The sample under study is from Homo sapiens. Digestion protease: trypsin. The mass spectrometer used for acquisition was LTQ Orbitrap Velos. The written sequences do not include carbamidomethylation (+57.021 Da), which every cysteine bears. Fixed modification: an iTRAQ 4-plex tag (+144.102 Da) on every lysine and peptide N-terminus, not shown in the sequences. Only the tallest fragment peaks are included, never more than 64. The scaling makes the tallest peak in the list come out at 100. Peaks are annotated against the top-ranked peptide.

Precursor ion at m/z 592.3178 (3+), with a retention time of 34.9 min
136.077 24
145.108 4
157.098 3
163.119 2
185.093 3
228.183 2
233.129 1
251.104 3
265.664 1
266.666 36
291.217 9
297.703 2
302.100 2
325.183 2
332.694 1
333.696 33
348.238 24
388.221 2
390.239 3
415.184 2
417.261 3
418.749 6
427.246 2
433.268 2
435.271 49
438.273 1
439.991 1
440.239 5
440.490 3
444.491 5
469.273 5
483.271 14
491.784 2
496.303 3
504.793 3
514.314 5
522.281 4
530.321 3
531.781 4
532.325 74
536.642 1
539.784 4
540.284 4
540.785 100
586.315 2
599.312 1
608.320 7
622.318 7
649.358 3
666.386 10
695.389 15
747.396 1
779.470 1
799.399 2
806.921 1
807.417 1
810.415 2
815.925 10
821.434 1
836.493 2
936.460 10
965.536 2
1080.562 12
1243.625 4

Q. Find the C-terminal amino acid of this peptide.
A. It is lysine (K).

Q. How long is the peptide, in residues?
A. The peptide is 13 residues long.

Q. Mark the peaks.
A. 291.217 y1 +K; 348.238 y2 +G; 435.271 y3 +S; 532.325 y4 +P; 266.666 y4^2; 695.389 y5 +Y; 810.415 y6 +D; 747.396 y12^2; 438.273 b2 +HR; 666.386 b4 +LD; 333.696 b4^2; 779.470 b5 +L; 390.239 b5^2; 836.493 b6 +G; 418.749 b6^2; 965.536 b7 +E; 483.271 b7^2; 1080.562 b8 +D; 540.785 b8^2; 1243.625 b9 +Y; 622.318 b9^2; 417.261 y3-H2O; 514.314 y4-H2O; 649.358 b4-NH3; 325.183 b4-NH3^2; 531.781 b8-H2O^2; 586.315 precursor-H2O^3; 157.098 internal-PS-CO; 185.093 internal-PS; 302.100 internal-GED; 415.184 internal-DLGE; 136.077 immonium Y; 145.108 cleaved tag

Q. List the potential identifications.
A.
#1 HRLDLGEDYPSGK [high]

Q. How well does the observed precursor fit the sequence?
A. The theoretical m/z is 592.3157, which gives an error of +3.5 ppm.